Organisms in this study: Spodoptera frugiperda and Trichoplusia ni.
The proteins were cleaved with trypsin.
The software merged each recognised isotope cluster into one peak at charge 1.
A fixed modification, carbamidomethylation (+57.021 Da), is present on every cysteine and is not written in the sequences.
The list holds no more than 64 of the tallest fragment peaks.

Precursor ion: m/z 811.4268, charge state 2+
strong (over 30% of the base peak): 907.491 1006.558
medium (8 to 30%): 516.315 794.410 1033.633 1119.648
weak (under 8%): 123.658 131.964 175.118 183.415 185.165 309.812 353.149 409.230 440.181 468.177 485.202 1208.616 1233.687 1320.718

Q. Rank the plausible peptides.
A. EATSNIVIYDVLER
P(correct): 99%

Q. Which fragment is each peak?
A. 175.118 (y1), 516.315 (y4), 794.410 (y6), 907.491 (y7), 1006.558 (y8), 1119.648 (y9), 1233.687 (y10), 1320.718 (y11), 485.202 (b5-H2O)

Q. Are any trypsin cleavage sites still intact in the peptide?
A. No missed sites.